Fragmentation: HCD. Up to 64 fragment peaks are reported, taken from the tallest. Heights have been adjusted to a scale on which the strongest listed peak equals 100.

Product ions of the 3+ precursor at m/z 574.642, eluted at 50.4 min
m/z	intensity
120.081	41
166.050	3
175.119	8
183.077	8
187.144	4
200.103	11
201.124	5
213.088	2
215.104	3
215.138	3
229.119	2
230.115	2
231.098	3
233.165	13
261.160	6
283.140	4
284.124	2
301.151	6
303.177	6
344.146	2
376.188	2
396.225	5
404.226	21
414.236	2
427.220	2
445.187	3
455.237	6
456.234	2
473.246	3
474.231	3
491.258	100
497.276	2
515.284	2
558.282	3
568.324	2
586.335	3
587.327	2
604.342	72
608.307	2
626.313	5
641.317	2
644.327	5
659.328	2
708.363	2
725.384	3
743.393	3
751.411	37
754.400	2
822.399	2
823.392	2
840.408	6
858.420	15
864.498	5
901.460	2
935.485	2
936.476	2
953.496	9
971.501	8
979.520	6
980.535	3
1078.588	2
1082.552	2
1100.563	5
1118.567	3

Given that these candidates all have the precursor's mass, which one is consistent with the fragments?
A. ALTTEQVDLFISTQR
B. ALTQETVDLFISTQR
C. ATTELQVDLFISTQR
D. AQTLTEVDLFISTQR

D; AQTLTEVDLFISTQR.

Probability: 0.99
Fragment ions: 175.119 y(1) +R, 303.177 y(2) +Q, 404.226 y(3) +T, 491.258 y(4) +S, 604.342 y(5) +I, 751.411 y(6) +F, 864.498 y(7) +L, 979.520 y(8) +D, 1078.588 y(9) +V, 200.103 b(2) +AQ, 301.151 b(3) +T, 414.236 b(4) +L, 515.284 b(5) +T, 644.327 b(6) +E, 743.393 b(7) +V, 858.420 b(8) +D, 971.501 b(9) +L, 1118.567 b(10) +F, 473.246 y(4)-H2O, 474.231 y(4)-NH3, 586.335 y(5)-H2O, 183.077 b(2)-NH3, 283.140 b(3)-H2O, 284.124 b(3)-NH3, 396.225 b(4)-H2O, 497.276 b(5)-H2O, 626.313 b(6)-H2O, 725.384 b(7)-H2O, 840.408 b(8)-H2O, 953.496 b(9)-H2O, 1100.563 b(10)-H2O, 187.144 int(TL-CO), 201.124 int(IS), 213.088 int(TE-H2O), 215.104 int(VD), 215.138 int(TL), 229.119 int(EV), 230.115 int(QT), 231.098 int(TE), 233.165 int(LF-CO), 261.160 int(LF), 344.146 int(EVD), 376.188 int(DLF), 120.081 immonium F